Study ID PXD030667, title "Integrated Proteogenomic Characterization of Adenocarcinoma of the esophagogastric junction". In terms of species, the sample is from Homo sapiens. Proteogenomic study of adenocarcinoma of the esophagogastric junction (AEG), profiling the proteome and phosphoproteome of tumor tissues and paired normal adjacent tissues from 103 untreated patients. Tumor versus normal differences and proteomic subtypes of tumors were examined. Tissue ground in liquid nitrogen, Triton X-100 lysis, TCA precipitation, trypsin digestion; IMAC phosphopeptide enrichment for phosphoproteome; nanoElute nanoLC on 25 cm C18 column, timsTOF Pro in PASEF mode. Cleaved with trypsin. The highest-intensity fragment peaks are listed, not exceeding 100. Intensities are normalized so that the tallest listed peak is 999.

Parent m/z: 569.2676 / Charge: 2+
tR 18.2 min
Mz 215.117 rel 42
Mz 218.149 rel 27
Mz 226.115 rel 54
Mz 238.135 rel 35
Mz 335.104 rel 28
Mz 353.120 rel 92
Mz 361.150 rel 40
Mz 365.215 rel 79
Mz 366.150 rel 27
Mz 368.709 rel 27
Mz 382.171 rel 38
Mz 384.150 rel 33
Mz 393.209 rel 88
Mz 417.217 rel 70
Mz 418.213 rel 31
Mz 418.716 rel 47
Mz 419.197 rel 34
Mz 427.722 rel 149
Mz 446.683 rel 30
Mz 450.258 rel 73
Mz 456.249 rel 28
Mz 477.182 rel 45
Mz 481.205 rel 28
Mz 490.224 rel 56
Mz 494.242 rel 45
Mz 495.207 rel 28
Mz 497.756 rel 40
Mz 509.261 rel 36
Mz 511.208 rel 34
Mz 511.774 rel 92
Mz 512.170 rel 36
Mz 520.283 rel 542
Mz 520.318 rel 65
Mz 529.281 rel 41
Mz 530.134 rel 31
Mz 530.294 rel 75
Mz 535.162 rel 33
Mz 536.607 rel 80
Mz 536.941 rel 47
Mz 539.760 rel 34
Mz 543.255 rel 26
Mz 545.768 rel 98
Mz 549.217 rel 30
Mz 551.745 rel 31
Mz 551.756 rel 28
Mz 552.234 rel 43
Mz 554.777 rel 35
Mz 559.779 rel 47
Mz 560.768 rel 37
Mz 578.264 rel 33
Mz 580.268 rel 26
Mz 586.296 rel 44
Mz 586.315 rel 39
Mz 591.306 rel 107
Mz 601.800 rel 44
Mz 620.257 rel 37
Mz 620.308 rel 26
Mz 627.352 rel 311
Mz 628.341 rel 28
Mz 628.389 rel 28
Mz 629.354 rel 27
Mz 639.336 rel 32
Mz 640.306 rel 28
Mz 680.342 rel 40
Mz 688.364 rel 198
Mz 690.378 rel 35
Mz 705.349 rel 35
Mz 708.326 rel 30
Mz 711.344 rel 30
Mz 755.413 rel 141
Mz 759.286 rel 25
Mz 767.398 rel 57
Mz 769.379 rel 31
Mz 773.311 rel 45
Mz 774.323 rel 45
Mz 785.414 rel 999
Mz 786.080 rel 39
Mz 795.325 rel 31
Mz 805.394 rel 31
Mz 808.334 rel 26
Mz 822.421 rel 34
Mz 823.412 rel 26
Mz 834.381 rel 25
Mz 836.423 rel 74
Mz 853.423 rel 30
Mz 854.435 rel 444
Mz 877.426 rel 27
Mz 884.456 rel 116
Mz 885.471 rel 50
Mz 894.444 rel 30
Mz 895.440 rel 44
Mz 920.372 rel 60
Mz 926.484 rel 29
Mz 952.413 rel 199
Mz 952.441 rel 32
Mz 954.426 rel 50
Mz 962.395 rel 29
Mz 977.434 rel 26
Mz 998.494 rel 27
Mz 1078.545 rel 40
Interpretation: GKS[+79.9663]PPPEFAK (confidence 99%)
PTMs: phosphorylation on S3
Molecular formula: C49H77N12O17P
Precursor error: -5.3 ppm
Protein match: Importin subunit alpha-5 (KPNA1, P52294)
Residues: 242-251
Peaks accounted for: y7+ 785.41 | parent-H3PO4++ 520.28 | y8-H3PO4+ 854.44 | y8+ 952.41 | y6+ 688.36 | y8-H3PO4++ 427.72 | y5+ 591.31 | b3+ 353.12 | y7++ 393.21 | y3+ 365.22 | b8+ 920.37 | y7-H2O+ 767.40 | b7+ 773.31 | b8-H3PO4+ 822.42 | b3-H2O+ 335.10 | y2+ 218.15